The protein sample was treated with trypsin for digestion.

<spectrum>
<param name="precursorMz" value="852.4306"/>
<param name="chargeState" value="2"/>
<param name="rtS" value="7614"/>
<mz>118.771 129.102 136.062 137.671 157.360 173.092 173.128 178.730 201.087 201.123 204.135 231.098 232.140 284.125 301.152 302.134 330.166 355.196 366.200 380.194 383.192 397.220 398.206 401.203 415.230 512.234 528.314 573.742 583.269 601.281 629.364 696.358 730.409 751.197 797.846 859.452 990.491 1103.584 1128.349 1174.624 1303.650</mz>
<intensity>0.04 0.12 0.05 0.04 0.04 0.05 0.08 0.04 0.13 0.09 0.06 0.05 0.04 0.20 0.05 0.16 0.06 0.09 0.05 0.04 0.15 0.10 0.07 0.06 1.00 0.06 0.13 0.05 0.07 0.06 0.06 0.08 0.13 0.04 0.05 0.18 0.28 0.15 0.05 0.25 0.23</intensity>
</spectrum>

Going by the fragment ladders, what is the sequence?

With m/z 852.4306 and charge 2+, the precursor has a neutral mass of 1702.847 Da.

y series, reading in from the C-terminus, initial value water plus a proton (19.018):
y2 204.135: +185.117 = perhaps G + K (order unknown)
y4 415.230: +211.095 = perhaps N + P (order unknown)
y5 528.314: +113.084 = L/I
y6 629.364: +101.050 = T
y7 730.409: +101.045 = T
y8 859.452: +129.043 = E
y9 990.491: +131.039 = M
y10 1103.584: +113.093 = L/I
y11 1174.624: +71.040 = A
y12 1303.650: +129.026 = E
From the final y ion to the full peptide (MH+): 400.20 = a gap (residues unknown)

b ions in order from the N-terminus, measured from a proton (1.007):
b2 201.087: +200.080 = perhaps A + E (order unknown)
b3 302.134: +101.047 = T
b4 401.203: +99.069 = V
b6 601.281: +200.078 = perhaps A + E (order unknown)

Together the steps give [gap 200.080]TVEALMETTL[gap 211.095][gap 185.117], with each open stretch written as its mass. L = Leu or Ile.

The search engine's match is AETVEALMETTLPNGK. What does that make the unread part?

AE weighs 200.080, for the gap of 200.080.
PN weighs 211.096, for the gap of 211.095.
GK weighs 185.116, for the gap of 185.117.
Total: 1702.845 Da calculated, 1702.847 Da from the precursor.

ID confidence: very high, 99%
Ions assigned:
| m/z | ion |
|---|---|
| 129.102 | y1-H2O |
| 173.092 | a2 |
| 173.128 | internal TV-CO |
| 201.087 | b2 |
| 201.123 | internal TV |
| 204.135 | y2 |
| 231.098 | internal ET |
| 284.125 | b3-H2O |
| 301.152 | y3-NH3 |
| 302.134 | b3 |
| 330.166 | internal ETV |
| 383.192 | b4-H2O |
| 397.220 | y4-H2O |
| 398.206 | y4-NH3 |
| 401.203 | b4 |
| 415.230 | y4 |
| 512.234 | b5-H2O |
| 528.314 | y5 |
| 583.269 | b6-H2O |
| 601.281 | b6 |
| 629.364 | y6 |
| 696.358 | b7-H2O |
| 730.409 | y7 |
| 859.452 | y8 |
| 990.491 | y9 |
| 1103.584 | y10 |
| 1174.624 | y11 |
| 1303.650 | y12 |